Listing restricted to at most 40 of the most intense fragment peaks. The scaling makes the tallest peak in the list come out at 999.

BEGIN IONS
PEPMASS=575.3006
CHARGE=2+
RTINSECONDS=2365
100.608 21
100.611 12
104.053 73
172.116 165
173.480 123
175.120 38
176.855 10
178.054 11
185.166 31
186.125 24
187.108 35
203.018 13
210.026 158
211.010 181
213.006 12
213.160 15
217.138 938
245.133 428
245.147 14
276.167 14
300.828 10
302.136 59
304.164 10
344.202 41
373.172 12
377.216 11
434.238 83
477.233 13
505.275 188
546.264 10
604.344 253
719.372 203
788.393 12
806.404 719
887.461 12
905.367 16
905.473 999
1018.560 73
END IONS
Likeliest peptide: MIVSDVAGTTR
Probability correct: 99%
Theoretical neutral mass: 1148.5860 Da; Cleavages seen: 10 of 10; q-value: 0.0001; Source protein: GTPase Der (der, Q725L9); Position in protein: 252-262; Measured neutral mass: 1148.587 Da
Explained peaks: M immonium = 104.053, y1 = 175.120, int IV-CO = 185.166, int VS = 187.108, int IV = 213.160, a2 = 217.138, b2 = 245.133, y2 = 276.167, int VSD = 302.136, b3 = 344.202, int SDVA = 373.172, y3 = 377.216, y4 = 434.238, y5 = 505.275, b5 = 546.264, y6 = 604.344, y7 = 719.372, y8-H2O = 788.393, y8 = 806.404, y9-H2O = 887.461, y9 = 905.473, y10 = 1018.560

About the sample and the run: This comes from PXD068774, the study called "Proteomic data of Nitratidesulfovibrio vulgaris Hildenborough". Derived from Nitratidesulfovibrio vulgaris str. Hildenborough. Recorded for this sample: strain: Hildenborough DSM 644; material: whole cell pellet; treatment: no sulfamethoxazole; dose: 0 µM; medium: hydrogen, acetate, sulfate; time: day 31, late stationary phase; extract: tryptic digest of crude extract. Cleavage enzyme: trypsin. Instrument = Orbitrap Fusion; fragmentation = HCD.